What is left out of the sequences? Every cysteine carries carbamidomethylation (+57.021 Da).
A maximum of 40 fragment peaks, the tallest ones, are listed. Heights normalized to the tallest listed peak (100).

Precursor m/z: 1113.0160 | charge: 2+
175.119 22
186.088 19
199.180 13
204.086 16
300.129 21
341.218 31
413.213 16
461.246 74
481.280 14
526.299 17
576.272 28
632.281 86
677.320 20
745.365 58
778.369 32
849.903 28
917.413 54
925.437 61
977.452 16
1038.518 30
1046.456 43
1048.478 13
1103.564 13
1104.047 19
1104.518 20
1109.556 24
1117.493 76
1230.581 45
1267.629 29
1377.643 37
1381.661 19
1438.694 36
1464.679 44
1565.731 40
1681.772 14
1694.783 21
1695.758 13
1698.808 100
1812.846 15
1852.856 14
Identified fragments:
- 175.119: y1 +R
- 632.281: y5
- 745.365: y6 +L
- 917.413: y8 +GD
- 1046.456: y9 +E
- 1117.493: y10 +A
- 1230.581: y11 +L
- 1377.643: y12 +F
- 1464.679: y13 +S
- 1565.731: y14 +T
- 977.452: y18(2+)
- 1104.518: precursor-NH3(2+)
Possible sequences:
1) IGTTGTETSFLAEGDLPECAR (prob. 0.90)
Modified residues: only the fixed ones
Elemental formula: C93H149N25O36S
Matched intensity: 42%
Cleavages seen: 11 of 20

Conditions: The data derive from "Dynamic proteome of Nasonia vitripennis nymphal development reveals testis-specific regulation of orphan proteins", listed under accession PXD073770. Species sampled: Nasonia vitripennis. Proteins were digested with trypsin. Source instrument: Q Exactive HF.